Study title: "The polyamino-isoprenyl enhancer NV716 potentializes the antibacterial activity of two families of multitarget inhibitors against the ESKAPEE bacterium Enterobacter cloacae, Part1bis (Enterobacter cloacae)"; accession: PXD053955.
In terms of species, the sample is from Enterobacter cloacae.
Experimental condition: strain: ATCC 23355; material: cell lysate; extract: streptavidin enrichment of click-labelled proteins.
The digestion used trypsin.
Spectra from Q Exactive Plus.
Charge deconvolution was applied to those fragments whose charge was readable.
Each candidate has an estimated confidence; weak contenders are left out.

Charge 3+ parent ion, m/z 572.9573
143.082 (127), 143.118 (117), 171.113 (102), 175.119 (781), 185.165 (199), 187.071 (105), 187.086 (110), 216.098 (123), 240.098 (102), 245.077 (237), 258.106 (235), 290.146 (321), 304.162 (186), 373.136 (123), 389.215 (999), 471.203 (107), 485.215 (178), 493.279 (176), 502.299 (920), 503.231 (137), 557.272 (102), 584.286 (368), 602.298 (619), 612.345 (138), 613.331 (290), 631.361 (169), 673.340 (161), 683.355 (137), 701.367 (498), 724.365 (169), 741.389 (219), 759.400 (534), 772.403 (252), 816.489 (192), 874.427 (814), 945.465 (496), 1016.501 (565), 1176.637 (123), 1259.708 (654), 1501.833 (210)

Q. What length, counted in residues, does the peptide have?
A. 16 amino acid residues.

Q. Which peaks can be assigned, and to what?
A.
175.119	y1 +R
290.146	y2 +D
389.215	y3 +V
502.299	y4 +I
759.400	y6 +EQ
874.427	y7 +D
945.465	y8 +A
1016.501	y9 +A
602.298	b6
701.367	b7 +V
772.403	b8 +A
612.345	y5-H2O
613.331	y5-NH3
741.389	y6-H2O
471.203	b5-H2O
584.286	b6-H2O
683.355	b7-H2O
143.082	internal AA
143.118	internal VA-CO
171.113	internal VA
187.071	internal AD
240.098	internal EQ-H2O
245.077	internal DE
258.106	internal EQ
373.136	internal DEQ

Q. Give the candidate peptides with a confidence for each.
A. VGAC[Carbamidomethyl]TLVAADEQIVDR (0.99)

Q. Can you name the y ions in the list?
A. y1, y2, y3, y4, y6, y7, y8 and y9.

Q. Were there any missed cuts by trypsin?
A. Missed sites: 0.

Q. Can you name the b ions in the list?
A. b6, b7 and b8.